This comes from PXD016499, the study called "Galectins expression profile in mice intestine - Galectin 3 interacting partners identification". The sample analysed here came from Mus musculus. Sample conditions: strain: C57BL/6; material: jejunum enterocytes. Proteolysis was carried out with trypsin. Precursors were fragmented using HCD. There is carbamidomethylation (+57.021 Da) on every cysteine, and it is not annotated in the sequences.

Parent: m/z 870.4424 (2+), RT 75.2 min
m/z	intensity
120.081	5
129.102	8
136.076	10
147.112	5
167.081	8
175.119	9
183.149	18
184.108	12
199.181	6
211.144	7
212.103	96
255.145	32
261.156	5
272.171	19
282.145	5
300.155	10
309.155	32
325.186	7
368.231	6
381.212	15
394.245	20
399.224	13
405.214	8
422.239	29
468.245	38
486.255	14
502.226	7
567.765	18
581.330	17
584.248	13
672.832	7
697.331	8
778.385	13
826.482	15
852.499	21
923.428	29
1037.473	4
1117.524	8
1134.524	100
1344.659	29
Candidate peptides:
1) ALPNPIPNPEICYNK, 99%
Formula: C78H122N20O23S | Theoretical neutral mass: 1738.8712 Da | Intensity explained: 44% | Cleavages seen: 9 of 14 | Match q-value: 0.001 | Neutral mass: 1738.870 Da
Matched peaks: 1134.524 -> y9, 309.155 -> internal PNP, 422.239 -> internal LPNP, 923.428 -> y7, 1344.659 -> y11, 567.765 -> y9++, 584.248 -> y4, 778.385 -> y13++, 136.076 -> imm Y, 129.102 -> y1-H2O, 697.331 -> y5, 325.186 -> internal LPN, 672.832 -> y11++, 147.112 -> y1, 261.156 -> y2, 1037.473 -> y8